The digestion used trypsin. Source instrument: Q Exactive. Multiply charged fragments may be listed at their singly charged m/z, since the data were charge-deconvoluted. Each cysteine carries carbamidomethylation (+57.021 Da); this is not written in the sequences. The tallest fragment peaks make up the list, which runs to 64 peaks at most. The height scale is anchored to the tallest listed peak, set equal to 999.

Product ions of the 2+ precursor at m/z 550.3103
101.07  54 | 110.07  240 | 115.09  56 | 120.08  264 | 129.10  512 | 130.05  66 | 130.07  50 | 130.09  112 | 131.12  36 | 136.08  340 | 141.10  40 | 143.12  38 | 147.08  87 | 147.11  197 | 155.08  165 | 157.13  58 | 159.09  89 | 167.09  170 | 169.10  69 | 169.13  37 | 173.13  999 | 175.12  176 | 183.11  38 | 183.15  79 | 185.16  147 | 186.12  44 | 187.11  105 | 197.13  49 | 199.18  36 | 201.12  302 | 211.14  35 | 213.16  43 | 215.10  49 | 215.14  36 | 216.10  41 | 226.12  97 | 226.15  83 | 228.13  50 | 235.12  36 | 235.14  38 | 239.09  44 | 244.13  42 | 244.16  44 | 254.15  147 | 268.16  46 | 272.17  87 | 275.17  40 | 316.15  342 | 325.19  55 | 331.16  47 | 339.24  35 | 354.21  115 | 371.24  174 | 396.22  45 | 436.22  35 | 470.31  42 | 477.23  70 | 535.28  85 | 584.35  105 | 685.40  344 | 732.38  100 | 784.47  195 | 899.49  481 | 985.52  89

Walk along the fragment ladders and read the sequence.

Neutral precursor mass: 1098.606 Da, from m/z 550.3103 at charge 2+.

y ladder, starting at 19.018 for water plus a proton, read from the C-terminus:
y1 175.12: +156.10 = R
y3 371.24: +196.12 = perhaps P + V (order unknown)
y4 470.31: +99.07 = V
y5 584.35: +114.04 = N
y6 685.40: +101.05 = T
y7 784.47: +99.07 = V
y8 899.49: +115.02 = D
From the last y ion to the whole peptide (MH+): 200.12 = perhaps L/I + S, or T + V (order unknown)

The b series goes from the N-terminus, and its starting value is a proton (1.007):
b2 201.12: +200.11 = perhaps L/I + S, or T + V (order unknown)
b3 316.15: +115.03 = D

Together the steps give [gap 200.11]DVTNV[gap 196.12]R, with each open stretch written as its mass.

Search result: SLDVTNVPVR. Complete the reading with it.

- SL: calculated 200.116, observed 200.11
- PV: calculated 196.121, observed 196.12
The whole peptide comes to 1098.603 Da, against 1098.606 measured.

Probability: 99%
Peak assignments: 169.13 -> internal VP-CO; 173.13 -> a2; 175.12 -> y1; 183.11 -> b2-H2O; 187.11 -> internal DV-CO; 197.13 -> internal VP; 201.12 -> b2; 215.10 -> internal DV; 216.10 -> internal TN; 316.15 -> b3; 354.21 -> y3-NH3; 371.24 -> y3; 470.31 -> y4; 584.35 -> y5; 685.40 -> y6; 784.47 -> y7; 899.49 -> y8